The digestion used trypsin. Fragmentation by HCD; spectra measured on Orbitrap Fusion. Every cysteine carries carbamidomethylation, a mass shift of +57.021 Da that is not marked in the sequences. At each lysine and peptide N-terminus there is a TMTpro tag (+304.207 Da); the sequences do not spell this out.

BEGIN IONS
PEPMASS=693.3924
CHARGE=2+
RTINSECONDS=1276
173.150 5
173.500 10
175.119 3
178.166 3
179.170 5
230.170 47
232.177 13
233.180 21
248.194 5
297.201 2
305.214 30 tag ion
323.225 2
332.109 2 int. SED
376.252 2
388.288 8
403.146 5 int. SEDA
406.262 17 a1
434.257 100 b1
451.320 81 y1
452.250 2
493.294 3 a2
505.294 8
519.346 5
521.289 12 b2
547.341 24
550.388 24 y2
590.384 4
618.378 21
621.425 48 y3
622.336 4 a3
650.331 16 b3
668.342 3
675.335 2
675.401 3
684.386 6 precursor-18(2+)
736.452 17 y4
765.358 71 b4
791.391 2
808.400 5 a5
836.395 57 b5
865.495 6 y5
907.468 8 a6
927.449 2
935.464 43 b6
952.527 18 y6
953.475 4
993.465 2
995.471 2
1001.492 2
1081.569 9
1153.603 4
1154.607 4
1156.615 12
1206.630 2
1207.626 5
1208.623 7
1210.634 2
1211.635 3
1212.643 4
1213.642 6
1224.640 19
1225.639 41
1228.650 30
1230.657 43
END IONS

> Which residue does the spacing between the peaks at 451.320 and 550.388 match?
gap=99.068; residue=valine (V); residue mass=99.068

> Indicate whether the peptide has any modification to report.
Modifications to report: none.

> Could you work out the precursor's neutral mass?
Applying (m/z − 1.00728) × 2 yields 1384.770 Da.

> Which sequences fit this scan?
ESEDAVK
Conf.: 99%
Next best: none

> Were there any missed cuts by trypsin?
Count: 0.

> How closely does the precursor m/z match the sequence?
The calculated m/z comes out at 693.3920, for an error of +0.5 ppm.

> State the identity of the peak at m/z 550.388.
The peak at m/z 550.388 belongs to y2, i.e. the last 2 residues (VK), charge 1+.

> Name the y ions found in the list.
y1, y2, y3, y4, y5 and y6.